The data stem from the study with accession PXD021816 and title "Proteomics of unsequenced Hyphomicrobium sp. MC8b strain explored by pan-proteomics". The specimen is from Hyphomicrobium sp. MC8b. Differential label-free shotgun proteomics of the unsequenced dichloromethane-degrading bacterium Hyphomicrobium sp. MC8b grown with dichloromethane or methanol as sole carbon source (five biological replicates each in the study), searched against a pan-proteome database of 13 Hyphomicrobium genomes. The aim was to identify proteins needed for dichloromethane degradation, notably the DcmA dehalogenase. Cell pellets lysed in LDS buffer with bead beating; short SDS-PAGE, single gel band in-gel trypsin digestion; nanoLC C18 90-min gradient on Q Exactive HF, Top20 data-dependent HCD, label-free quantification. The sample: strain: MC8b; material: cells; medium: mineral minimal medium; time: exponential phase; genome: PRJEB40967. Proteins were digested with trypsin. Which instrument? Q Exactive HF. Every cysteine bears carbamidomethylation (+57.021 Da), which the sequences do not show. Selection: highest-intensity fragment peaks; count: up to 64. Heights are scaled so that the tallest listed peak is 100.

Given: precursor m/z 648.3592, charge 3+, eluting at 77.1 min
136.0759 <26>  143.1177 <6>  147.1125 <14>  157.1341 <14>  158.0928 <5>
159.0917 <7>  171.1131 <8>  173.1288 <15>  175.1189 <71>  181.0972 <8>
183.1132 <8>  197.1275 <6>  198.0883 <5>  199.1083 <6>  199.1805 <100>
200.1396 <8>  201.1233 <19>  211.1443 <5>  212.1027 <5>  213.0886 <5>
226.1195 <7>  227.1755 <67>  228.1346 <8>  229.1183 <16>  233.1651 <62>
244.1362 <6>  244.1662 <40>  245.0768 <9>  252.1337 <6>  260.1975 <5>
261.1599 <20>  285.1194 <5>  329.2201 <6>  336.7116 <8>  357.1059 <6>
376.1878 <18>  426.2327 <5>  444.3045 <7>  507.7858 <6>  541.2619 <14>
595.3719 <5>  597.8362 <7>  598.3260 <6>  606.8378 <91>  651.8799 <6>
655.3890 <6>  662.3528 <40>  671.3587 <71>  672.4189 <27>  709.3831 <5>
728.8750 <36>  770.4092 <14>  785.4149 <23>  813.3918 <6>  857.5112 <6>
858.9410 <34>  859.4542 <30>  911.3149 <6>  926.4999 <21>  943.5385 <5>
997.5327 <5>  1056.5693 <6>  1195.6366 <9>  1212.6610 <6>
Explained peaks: 199.18 a2, 606.84 y11²⁺, 175.12 y1, 671.36 y12²⁺, 227.18 b2, 233.17 internal LF-CO, 662.35 y12-H2O²⁺, 728.88 y13²⁺, 858.94 y15²⁺, 672.42 y5, 785.41 y14²⁺, 926.50 y8-NH3, 261.16 internal LF, 201.12 internal LD-CO, 376.19 internal FLD, 229.12 internal LD, 541.26 internal PTAGVD, 770.41 y6-NH3, 1195.64 y11-NH3, 245.08 internal DE, 181.10 internal PT-H2O, 336.71 y5²⁺, 171.11 internal PT-CO, 228.13 internal AGV, 444.30 y3, 597.84 y11-H2O²⁺, 1212.66 y11, 199.11 internal PT, 507.79 y9²⁺, 655.39 y5-NH3, 598.33 y11-NH3²⁺, 943.54 y8, 426.23 internal PTAGV, 997.53 y9-NH3, 158.09 y1-NH3
Sequence: ILFLDEPTAGVDVELRR [very strong]
Modifications: none; Molecular formula: C87H143N23O27; Calculated mass: 1942.0524 Da; Matched intensity: 76%; Observed mass: 1942.056 Da; Order not shown by the fragments: P7-T8, G10-D12, V13-E14, L15-R16